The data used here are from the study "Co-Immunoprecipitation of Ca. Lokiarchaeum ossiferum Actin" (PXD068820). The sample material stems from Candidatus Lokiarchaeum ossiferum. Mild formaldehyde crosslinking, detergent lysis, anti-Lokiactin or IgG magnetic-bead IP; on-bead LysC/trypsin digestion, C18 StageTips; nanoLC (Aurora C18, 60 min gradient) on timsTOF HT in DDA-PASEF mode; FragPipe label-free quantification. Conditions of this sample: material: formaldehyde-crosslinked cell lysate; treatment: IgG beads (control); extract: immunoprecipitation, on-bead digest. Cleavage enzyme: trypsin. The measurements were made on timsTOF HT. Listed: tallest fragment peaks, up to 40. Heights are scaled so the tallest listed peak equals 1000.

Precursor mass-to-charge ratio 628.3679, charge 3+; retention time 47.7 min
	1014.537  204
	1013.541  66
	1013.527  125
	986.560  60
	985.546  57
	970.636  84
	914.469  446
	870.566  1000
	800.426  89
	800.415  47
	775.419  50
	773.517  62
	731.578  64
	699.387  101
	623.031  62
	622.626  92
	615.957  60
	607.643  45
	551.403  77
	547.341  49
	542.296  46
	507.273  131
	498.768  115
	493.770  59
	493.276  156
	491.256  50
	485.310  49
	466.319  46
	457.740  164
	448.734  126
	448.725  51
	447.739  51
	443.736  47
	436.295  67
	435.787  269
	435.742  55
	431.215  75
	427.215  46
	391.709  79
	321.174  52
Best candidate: IVRDNTTNVPIILLSSK, highly likely, 90%
Modifications: none
Calculated mass: 1882.0888 Da
Backbone bonds with an ion: 7 of 16
Protein: GTP-binding protein (NEF87_001439, A0ABY6HRF0)
Position in protein: 103-119
Measured neutral mass: 1882.082 Da
Matched peaks:
321.174,y(3)
547.341,y(5)
773.517,y(7)
870.566,y(8)
435.787,y(8) 2+
699.387,b(6)
800.426,b(7)
914.469,b(8)
457.740,b(8) 2+
1013.541,b(9)
507.273,b(9) 2+
391.709,b(7)-H2O 2+
448.734,b(8)-H2O 2+
498.768,b(9)-NH3 2+
985.546,a(9)